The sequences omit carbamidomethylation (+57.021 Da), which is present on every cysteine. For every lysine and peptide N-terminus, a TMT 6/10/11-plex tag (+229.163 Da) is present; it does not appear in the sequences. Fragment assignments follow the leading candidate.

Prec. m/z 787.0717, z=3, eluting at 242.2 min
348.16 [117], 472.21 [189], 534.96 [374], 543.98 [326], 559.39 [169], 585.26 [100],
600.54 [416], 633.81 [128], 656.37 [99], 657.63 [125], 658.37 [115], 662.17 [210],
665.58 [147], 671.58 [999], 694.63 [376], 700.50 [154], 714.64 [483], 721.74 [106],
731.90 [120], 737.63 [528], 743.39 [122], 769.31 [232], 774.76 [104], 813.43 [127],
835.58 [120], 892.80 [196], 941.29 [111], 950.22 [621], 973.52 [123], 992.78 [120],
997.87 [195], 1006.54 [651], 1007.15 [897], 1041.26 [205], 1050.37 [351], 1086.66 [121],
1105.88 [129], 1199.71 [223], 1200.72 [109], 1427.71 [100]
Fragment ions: 348.16 (y3); 472.21 (b2); 559.39 (b3); 656.37 (b4); 973.52 (b7); 1086.66 (b8); 543.98 (b8 2+); 1199.71 (b9); 600.54 (b9 2+); 1427.71 (b11); 714.64 (b11 2+); 835.58 (b13 2+); 892.80 (b14 2+); 950.22 (b15 2+); 1006.54 (b16 2+); 1050.37 (b17 2+); 941.29 (b15-H2O 2+); 1041.26 (b17-H2O 2+); 1105.88 (b18-H2O 2+); 743.39 (a5); 1200.72 (b9 M+1)
Ranking:
1) EISPDTTLLDLQNNDISEL - fairly confident
Modified residues: only the fixed ones
Precursor error: -3.1 ppm
Share of listed intensity explained: 49%
Bond coverage: 12 of 18
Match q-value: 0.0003
Order not fixed by the main ion series: E1-I2, D5-T7, D10-L11, Q12-N13, E18-L19

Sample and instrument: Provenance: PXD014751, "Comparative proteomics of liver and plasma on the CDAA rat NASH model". Organism(s): Rattus norvegicus. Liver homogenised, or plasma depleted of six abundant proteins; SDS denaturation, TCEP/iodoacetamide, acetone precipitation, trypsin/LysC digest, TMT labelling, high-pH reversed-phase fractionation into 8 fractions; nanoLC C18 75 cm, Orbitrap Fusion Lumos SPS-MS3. Conditions of this sample: strain: Han Wistar (RjHan:WI); time: 12 weeks on diet; diet: CDAA and CSAA animals mixed in one TMT plex. Peptides were produced with trypsin as the protease. Measured on Orbitrap Fusion Lumos (CID). Low-resolution MS/MS; allow 0.5 m/z on fragment masses.